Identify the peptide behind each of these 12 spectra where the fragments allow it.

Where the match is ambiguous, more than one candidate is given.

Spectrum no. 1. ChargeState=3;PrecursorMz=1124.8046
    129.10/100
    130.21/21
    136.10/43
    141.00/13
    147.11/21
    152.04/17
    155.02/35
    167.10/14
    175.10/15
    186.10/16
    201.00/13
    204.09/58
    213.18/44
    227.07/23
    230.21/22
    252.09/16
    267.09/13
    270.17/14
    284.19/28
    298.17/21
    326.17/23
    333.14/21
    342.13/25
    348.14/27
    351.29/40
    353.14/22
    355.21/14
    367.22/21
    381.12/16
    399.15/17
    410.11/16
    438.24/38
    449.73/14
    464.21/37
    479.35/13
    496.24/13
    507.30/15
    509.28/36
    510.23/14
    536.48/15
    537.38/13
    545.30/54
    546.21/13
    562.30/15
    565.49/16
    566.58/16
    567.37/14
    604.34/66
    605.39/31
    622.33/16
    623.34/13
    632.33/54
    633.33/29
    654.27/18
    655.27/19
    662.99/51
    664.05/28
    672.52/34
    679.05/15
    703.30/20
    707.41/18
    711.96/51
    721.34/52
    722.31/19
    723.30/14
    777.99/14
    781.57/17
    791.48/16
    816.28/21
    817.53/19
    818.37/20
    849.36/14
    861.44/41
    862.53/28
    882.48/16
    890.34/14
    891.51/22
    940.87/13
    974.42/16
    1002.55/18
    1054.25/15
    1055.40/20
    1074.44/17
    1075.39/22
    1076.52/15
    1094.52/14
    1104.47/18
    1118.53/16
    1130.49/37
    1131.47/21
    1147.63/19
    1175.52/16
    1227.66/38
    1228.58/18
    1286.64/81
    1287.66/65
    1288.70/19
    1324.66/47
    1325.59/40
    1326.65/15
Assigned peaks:
147.11 y1
204.09 y2
351.29 y3
438.24 y4
509.28 y5
721.34 y7
1074.44 y10
1325.59 y13
711.96 y14++
175.10 b2
632.33 b6
974.42 b10
940.87 b19++
129.10 y1-H2O
186.10 y2-H2O
703.30 y7-H2O
861.44 y9-H3PO4
1130.49 y12-H3PO4
1227.66 y13-H3PO4
1324.66 y14-H3PO4
1286.64 b14-H3PO4
818.37 b17-H2O++
891.51 b19-H3PO4++
510.23 y5 13C
633.33 b6 13C
722.31 y7 13C
862.53 y9-H3PO4 13C
1131.47 y12-H3PO4 13C
1287.66 b14-H3PO4 13C
Peptide candidates: {"SSTEARPGTSTAGT[Phospho]PDGPEAPPGPDAS[Phospho]PDASFGK": "75%", "SSTEARPGTST[Phospho]AGTPDGPEAPPGPDAS[Phospho]PDASFGK": "15%", "SSTEARPGTS[Phospho]TAGTPDGPEAPPGPDAS[Phospho]PDASFGK": "5%"}
The doubt is over which residue is modified.
From protein: Membrane-associated phosphatidylinositol transfer protein 1 (Pitpnm1, O35954)
Residues: 274-307
Taxon: Mus musculus

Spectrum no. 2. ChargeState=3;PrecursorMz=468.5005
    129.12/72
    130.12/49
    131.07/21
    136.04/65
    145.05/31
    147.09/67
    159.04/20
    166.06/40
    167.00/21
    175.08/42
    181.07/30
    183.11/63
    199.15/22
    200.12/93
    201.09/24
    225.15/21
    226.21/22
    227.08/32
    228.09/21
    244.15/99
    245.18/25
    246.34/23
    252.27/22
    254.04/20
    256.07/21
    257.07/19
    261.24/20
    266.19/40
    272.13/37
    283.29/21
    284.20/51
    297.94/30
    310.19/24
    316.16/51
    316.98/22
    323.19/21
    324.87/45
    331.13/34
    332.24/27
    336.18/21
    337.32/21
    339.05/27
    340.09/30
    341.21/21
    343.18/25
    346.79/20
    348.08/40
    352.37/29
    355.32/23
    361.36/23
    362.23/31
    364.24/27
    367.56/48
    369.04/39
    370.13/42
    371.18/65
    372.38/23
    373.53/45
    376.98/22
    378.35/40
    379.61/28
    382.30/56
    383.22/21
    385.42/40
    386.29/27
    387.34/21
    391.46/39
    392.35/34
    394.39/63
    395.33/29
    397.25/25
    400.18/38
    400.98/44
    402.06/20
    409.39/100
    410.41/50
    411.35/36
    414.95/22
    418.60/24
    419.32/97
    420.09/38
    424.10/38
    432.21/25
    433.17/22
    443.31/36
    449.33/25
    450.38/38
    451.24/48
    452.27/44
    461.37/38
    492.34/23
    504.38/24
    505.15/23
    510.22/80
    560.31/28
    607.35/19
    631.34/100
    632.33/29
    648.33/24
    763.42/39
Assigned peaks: no ion series assigned
Peptide candidates: none found

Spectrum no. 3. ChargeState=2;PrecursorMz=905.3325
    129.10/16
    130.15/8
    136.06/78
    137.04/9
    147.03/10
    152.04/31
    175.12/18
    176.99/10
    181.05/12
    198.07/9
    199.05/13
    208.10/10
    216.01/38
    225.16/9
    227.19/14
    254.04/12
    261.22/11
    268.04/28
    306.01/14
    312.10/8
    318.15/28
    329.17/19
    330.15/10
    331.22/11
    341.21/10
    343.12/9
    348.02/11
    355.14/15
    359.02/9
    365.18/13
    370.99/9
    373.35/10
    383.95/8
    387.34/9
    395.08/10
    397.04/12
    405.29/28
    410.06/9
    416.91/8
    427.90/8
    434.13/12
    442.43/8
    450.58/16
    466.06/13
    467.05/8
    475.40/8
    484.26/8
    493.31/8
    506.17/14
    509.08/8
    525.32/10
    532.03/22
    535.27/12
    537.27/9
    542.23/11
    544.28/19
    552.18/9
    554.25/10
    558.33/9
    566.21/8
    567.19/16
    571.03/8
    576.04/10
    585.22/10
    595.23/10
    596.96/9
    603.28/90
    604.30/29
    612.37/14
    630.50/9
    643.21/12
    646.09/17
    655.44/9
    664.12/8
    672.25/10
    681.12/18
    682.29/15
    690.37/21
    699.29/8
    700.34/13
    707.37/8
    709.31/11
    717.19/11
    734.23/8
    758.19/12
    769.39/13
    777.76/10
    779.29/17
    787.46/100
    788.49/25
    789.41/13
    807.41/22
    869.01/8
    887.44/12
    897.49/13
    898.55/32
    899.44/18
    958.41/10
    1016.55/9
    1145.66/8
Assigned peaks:
147.03 y1
261.22 y3
318.15 y4
405.29 y5
506.17 y6
603.28 y7
690.37 y8
787.46 y9
1145.66 y12
216.01 b2
129.10 y1-H2O
769.39 y9-H2O
897.49 y10-H2O
198.07 b2-H2O
199.05 b2-NH3
365.18 b3-H2O
532.03 b4-H2O
567.19 b5-H3PO4
355.14 a3
604.30 y7 13C
788.49 y9 13C
Peptide candidates: {"SQS[Phospho]S[Phospho]DTEQPSPTSGGGK": "80%", "S[Phospho]QS[Phospho]SDTEQPSPTSGGGK": "5%", "SQS[Phospho]SDT[Phospho]EQPSPTSGGGK": "5%"}
The doubt is over which residue is modified.
From protein: Eukaryotic translation initiation factor 4B (Eif4b, Q8BGD9)
Residues: 495-511
Taxon: Mus musculus

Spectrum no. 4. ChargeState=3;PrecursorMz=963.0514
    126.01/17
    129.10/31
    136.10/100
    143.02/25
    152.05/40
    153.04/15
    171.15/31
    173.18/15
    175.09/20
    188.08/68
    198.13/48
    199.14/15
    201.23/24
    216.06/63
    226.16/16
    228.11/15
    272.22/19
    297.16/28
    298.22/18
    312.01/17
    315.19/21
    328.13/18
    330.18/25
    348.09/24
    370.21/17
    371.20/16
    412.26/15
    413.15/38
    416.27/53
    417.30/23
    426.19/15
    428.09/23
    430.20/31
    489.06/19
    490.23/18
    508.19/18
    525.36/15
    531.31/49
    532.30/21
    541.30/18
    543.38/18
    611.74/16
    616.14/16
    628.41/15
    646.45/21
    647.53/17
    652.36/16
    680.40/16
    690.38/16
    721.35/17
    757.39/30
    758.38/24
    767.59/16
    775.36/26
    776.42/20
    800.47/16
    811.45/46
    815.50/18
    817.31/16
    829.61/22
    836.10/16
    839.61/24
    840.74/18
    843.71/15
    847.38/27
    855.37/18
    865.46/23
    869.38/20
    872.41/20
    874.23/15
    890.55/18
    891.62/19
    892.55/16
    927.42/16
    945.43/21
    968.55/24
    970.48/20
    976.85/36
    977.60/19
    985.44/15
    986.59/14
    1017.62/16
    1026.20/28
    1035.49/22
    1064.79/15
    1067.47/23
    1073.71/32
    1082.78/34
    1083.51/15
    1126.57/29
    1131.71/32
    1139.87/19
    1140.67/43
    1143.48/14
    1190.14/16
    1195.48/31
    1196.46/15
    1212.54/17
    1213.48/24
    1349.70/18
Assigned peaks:
416.27 y3
531.31 y4
646.45 y5
775.36 y6
890.55 y7
216.06 b2
315.19 b3
430.20 b4
129.10 y1-H2O
757.39 y6-H2O
872.41 y7-H2O
198.13 b2-H2O
297.16 b3-H2O
413.15 b4-NH3
188.08 a2
532.30 y4 13C
Peptide candidates: {"NTVDLVNTHHLHS[Phospho]S[Phospho]S[Phospho]DDEDDRLK": "35%", "NTVDLVNT[Phospho]HHLHS[Phospho]SS[Phospho]DDEDDRLK": "30%", "NTVDLVNT[Phospho]HHLHS[Phospho]S[Phospho]SDDEDDRLK": "25%", "NTVDLVNT[Phospho]HHLHSS[Phospho]S[Phospho]DDEDDRLK": "10%"}
The doubt is over which residue is modified.
From protein: Serine/threonine-protein phosphatase 6 regulatory subunit 1 (Ppp6r1, Q7TSI3)
Residues: 517-539
Taxon: Mus musculus

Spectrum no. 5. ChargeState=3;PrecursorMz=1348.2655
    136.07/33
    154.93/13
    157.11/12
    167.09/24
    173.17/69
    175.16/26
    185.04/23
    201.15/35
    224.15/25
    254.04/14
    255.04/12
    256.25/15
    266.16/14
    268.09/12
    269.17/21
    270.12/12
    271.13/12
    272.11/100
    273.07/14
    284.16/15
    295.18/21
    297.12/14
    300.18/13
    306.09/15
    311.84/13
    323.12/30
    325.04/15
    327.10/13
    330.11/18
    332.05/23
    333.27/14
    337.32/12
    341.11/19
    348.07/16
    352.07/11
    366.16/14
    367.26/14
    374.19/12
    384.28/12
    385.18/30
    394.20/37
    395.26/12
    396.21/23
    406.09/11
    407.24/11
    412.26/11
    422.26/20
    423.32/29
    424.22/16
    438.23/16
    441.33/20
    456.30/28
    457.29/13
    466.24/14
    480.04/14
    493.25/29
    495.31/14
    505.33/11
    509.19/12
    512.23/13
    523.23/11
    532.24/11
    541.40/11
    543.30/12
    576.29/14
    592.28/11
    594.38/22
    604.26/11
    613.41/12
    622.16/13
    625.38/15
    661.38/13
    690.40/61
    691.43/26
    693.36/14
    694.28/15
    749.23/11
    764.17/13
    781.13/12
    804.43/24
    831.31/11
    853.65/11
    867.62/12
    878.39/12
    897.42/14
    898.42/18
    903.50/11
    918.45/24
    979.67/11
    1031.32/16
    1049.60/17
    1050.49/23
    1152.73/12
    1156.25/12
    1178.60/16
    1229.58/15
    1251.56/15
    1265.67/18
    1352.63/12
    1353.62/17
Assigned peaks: no ion series assigned
Peptide candidates: not identified

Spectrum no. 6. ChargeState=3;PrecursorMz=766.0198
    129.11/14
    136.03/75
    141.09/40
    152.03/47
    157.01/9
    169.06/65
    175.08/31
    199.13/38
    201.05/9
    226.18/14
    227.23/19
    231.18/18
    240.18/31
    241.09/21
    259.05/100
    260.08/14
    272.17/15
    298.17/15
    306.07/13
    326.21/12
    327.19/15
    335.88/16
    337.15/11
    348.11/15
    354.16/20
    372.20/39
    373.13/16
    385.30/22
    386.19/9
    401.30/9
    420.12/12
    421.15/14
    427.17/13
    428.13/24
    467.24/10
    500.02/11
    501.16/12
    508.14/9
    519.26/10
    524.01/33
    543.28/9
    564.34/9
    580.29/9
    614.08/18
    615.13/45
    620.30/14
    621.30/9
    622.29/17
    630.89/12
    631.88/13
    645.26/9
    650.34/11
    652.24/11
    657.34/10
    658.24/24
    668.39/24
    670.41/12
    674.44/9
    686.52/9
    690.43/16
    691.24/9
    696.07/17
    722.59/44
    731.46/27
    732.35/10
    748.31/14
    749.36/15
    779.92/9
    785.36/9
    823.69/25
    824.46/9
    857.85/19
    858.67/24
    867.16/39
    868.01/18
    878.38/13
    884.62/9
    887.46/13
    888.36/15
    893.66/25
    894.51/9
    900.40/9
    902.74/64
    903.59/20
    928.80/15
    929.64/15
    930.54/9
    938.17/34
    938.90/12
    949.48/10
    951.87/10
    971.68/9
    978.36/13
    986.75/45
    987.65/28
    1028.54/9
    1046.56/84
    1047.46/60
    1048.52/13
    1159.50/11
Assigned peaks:
175.08 y1
385.30 y3
670.41 y5
785.36 y6
227.23 b2
867.16 y17-H3PO4++
902.74 y18-H3PO4++
938.17 y19-H3PO4++
199.13 a2
622.29 b7-H2O or y12-H3PO4++
722.59 y14-H3PO4++ or y21-H2O+++
986.75 y19++ or y20-H3PO4++
Peptide candidates: {"LLPAASSDAESGTGSS[Phospho]DREPIR": "35%", "LLPAASSDAESGTGS[Phospho]SDREPIR": "30%", "LLPAASSDAES[Phospho]GTGSSDREPIR": "10%", "LLPAASSDAESGT[Phospho]GSSDREPIR": "10%", "something else": "15%"}
The doubt is over which residue is modified.
From protein: Microtubule cross-linking factor 1 (Mtcl1, Q3UHU5)
Residues: 218-239
Taxon: Mus musculus

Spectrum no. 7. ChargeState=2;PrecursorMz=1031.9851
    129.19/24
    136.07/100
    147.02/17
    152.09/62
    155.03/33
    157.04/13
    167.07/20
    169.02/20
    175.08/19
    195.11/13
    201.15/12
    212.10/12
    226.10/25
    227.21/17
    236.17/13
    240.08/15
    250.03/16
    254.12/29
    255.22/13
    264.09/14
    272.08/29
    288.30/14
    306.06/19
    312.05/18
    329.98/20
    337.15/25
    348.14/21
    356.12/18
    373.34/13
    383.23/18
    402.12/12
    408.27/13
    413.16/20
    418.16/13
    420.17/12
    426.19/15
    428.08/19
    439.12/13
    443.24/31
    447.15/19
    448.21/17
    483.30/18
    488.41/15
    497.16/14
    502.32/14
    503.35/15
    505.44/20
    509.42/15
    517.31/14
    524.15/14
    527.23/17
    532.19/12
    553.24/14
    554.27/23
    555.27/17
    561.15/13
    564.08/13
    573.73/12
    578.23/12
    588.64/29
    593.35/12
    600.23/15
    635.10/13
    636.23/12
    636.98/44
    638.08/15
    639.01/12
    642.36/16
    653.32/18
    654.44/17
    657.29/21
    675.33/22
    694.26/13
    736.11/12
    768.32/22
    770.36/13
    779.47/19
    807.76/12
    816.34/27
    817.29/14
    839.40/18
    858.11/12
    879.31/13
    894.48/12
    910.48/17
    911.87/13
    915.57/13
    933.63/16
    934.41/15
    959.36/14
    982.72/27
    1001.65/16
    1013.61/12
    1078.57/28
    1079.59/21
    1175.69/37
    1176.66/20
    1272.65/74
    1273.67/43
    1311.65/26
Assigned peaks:
175.08 y1
272.08 y2
600.23 y5
768.32 y7
839.40 y8
910.48 y9
1078.57 y11
1175.69 y12
1272.65 y13
636.98 y13++
155.03 b2
426.19 b5
157.04 y1-H2O
254.12 y2-H2O
653.32 y6-H2O
1079.59 y11 13C
1176.66 y12 13C
1273.67 y13 13C
Peptide candidates: {"GPSPSS[Phospho]PTPPPAAAPAEQAPR": "75%", "GPS[Phospho]PSSPTPPPAAAPAEQAPR": "15%", "GPSPS[Phospho]SPTPPPAAAPAEQAPR": "5%"}
The doubt is over which residue is modified.
From protein: Glucocorticoid-induced transcript 1 protein (Glcci1, Q8K3I9)
Residues: 94-114
Taxon: Mus musculus

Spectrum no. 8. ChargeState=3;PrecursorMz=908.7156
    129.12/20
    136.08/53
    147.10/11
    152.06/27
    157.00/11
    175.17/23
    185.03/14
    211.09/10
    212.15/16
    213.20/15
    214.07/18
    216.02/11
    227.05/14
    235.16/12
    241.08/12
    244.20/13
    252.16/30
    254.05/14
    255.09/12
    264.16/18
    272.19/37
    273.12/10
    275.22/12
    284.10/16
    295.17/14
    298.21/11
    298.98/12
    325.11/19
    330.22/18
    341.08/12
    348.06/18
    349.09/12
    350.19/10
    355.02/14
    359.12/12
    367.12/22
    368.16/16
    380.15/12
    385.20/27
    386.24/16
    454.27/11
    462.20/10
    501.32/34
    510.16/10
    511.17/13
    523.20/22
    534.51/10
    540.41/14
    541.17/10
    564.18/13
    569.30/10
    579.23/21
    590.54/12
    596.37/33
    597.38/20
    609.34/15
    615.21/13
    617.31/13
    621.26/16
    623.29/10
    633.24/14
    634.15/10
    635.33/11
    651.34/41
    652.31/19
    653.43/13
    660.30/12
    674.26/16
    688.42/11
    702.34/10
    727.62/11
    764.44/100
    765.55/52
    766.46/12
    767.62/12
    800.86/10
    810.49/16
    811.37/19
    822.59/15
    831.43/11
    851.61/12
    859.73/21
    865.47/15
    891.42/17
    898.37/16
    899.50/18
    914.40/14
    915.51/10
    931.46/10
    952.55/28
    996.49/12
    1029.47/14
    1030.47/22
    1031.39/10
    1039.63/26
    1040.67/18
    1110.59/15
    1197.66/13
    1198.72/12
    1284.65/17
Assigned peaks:
175.17 y1
272.19 y2
385.20 y3
596.37 y5
764.44 y7
865.47 y8
952.55 y9
1039.63 y10
1110.59 y11
1197.66 y12
1284.65 y13
252.16 b2
367.12 b3
454.27 b4
1029.47 b19++
523.20 b5-H2O
651.34 b6-H2O
564.18 b10-H3PO4++
652.31 b6-H2O 13C
765.55 y7 13C
1040.67 y10 13C
1198.72 y12 13C
Peptide candidates: {"NHDSSQPT[Phospho]T[Phospho]PSQSSASSTPAPNLPR": "35%", "NHDSSQPTT[Phospho]PS[Phospho]QSSASSTPAPNLPR": "25%", "NHDSSQPT[Phospho]TPS[Phospho]QSSASSTPAPNLPR": "10%", "NHDSSQPTT[Phospho]PSQS[Phospho]SASSTPAPNLPR": "5%", "something else": "25%"}
The doubt is over which residue is modified.

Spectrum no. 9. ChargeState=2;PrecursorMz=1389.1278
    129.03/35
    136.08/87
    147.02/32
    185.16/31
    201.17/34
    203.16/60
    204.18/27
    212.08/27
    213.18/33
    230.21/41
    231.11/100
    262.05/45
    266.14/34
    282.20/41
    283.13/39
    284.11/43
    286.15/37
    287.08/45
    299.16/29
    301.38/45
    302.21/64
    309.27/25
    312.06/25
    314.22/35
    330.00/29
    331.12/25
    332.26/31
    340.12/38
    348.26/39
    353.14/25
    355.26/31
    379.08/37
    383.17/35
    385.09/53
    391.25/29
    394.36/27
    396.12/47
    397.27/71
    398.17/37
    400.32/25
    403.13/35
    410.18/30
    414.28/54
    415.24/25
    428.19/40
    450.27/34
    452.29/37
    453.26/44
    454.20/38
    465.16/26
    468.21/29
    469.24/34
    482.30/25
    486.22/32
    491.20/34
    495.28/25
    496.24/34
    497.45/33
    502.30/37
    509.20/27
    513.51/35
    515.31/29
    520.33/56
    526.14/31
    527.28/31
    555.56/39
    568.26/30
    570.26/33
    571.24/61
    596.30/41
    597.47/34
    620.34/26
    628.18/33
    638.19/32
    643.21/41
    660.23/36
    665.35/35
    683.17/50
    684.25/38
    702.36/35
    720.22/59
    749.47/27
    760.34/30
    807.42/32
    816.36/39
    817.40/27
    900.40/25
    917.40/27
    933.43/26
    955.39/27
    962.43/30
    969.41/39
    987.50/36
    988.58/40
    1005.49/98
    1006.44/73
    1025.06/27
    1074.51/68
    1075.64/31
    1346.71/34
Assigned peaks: no ion series assigned
Peptide candidates: unknown

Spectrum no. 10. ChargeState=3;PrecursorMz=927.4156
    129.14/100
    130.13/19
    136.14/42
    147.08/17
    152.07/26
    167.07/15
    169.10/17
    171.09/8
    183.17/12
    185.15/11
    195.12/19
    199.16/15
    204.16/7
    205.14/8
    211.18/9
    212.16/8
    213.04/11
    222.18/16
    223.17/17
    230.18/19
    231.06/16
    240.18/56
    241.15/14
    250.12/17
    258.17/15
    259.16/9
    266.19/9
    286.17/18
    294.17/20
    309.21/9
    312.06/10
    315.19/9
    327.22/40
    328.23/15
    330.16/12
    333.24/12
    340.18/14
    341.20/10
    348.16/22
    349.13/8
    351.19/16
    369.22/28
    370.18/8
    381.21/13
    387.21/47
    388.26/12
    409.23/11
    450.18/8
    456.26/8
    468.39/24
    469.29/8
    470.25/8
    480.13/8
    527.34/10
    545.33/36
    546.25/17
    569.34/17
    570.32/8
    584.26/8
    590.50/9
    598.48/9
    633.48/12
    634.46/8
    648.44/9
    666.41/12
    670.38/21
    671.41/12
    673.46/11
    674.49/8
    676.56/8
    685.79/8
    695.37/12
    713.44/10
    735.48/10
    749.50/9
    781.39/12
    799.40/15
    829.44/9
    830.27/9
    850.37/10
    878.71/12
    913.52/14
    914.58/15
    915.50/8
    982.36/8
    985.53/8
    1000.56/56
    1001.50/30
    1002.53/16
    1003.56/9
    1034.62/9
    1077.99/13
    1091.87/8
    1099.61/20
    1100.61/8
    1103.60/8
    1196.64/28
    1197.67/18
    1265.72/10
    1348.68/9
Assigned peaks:
147.08 y1
294.17 y2
381.21 y3
468.39 y4
569.34 y5
670.38 y6
799.40 y7
913.52 y8
1000.56 y9
1099.61 y10
1196.64 y11
258.17 b2
387.21 b3
333.24 b5++
749.50 b12++
129.14 y1-H2O
781.39 y7-H2O
240.18 b2-H2O
369.22 b3-H2O
695.37 b6-H3PO4
1034.62 b9-H3PO4
230.18 a2
456.26 a4
388.26 b3 13C
469.29 y4 13C
570.32 y5 13C
671.41 y6 13C
1001.50 y9 13C
1100.61 y10 13C
Peptide candidates: {"EKEPT[Phospho]KPLES[Phospho]PTSPVSNETTSSFK": "30%", "EKEPTKPLES[Phospho]PTS[Phospho]PVSNETTSSFK": "30%", "EKEPTKPLESPT[Phospho]S[Phospho]PVSNETTSSFK": "20%", "EKEPT[Phospho]KPLESPTS[Phospho]PVSNETTSSFK": "15%"}
The doubt is over which residue is modified.
From protein: A-kinase anchor protein 12 (Akap12, Q9WTQ5)
Residues: 261-284
Taxon: Mus musculus

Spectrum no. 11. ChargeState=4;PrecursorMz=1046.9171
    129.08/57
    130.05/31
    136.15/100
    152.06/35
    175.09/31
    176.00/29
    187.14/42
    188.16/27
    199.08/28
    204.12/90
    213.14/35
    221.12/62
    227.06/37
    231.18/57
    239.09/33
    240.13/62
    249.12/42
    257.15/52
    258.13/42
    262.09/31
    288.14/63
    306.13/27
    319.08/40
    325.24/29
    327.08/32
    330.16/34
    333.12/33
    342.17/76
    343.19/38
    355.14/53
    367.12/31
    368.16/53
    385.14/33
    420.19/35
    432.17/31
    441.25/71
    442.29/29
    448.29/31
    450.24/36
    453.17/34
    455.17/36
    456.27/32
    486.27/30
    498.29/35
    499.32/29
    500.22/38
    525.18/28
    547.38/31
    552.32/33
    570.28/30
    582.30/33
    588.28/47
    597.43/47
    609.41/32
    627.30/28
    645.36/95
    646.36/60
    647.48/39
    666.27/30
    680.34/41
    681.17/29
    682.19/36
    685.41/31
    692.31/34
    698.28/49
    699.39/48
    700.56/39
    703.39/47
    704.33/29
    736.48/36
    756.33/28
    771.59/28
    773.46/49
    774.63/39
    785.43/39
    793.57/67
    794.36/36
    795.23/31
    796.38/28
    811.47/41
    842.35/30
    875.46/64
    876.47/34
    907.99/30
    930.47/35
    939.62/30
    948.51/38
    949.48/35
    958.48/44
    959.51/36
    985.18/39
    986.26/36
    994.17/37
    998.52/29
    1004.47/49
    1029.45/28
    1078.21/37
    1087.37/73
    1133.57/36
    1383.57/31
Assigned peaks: no ion series assigned
Peptide candidates: unidentified

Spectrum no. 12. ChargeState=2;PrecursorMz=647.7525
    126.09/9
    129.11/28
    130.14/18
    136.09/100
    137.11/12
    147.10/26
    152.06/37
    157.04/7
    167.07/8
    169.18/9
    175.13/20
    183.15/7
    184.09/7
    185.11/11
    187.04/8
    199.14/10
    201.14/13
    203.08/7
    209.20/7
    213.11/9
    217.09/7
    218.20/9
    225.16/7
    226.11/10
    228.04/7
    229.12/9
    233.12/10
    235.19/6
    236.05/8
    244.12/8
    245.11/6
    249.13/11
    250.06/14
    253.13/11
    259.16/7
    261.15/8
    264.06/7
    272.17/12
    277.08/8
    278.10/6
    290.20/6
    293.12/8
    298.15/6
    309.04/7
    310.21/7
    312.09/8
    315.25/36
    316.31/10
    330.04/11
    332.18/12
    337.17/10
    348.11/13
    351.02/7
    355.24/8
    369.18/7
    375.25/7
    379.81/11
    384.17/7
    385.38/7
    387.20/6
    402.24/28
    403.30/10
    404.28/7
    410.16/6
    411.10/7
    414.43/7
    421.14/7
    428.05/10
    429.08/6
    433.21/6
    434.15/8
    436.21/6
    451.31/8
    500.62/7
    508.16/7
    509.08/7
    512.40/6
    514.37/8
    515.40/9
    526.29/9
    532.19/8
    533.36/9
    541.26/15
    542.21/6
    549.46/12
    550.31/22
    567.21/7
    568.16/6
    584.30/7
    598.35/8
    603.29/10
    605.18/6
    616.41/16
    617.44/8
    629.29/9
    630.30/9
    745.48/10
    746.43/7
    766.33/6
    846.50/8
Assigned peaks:
147.10 y1
218.20 y2
315.25 y3
402.24 y4
515.40 y5
616.41 y6
745.48 y7
846.50 y8
129.11 y1-H2O
201.14 y2-NH3
598.35 y6-H2O
184.09 b2-H3PO4
264.06 b2-H2O
351.02 b3-H3PO4
532.19 b4-H2O
421.14 a3
403.30 y4 13C
617.44 y6 13C
Peptide candidates: {"S[Phospho]NS[Phospho]TETLSPAK": "85%", "S[Phospho]NST[Phospho]ETLSPAK": "10%"}
The doubt is over which residue is modified.
From protein: Disintegrin and metalloproteinase domain-containing protein 22 (Adam22, Q9R1V6)
Residues: 853-863
Taxon: Mus musculus

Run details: The sample comes from Mus musculus. Instrument | Orbitrap Fusion Lumos. Fragment tolerance: 0.5 m/z.